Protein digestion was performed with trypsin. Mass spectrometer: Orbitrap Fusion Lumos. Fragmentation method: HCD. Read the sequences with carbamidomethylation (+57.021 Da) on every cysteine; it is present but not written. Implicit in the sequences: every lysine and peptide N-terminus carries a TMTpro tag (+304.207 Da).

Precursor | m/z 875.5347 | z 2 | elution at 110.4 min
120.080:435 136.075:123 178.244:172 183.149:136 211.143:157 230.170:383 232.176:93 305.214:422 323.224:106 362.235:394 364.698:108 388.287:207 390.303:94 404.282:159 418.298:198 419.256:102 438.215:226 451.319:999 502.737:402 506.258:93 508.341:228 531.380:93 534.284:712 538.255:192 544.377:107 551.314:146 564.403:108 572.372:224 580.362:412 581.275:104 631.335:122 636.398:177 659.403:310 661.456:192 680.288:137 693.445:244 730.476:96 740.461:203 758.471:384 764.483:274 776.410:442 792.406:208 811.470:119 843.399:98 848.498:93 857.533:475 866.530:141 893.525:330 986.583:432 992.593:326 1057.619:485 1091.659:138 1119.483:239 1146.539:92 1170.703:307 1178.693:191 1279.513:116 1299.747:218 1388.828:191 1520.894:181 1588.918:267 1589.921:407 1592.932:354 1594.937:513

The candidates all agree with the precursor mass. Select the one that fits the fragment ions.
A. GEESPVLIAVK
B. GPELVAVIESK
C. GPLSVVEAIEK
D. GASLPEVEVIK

It is C, GPLSVVEAIEK. The number of matched b and y ions is 4 for A, 4 for B, 18 for C and 6 for D.

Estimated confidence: 99%
What each peak is:
451.319	y1
1057.619	b8
857.533	b6
986.583	b7
305.214	intact tag
580.362	y2
362.235	b1
758.471	b5
893.525	y5
992.593	y6
659.403	b4
1170.703	b9
764.483	y4
693.445	y3
572.372	b3
1299.747	b10
740.461	b5-18
1178.693	y8
1388.828	y10
211.143	int. PL
866.530	precursor-18^2+
1091.659	y7
183.149	int. PL-28
544.377	a3
730.476	a5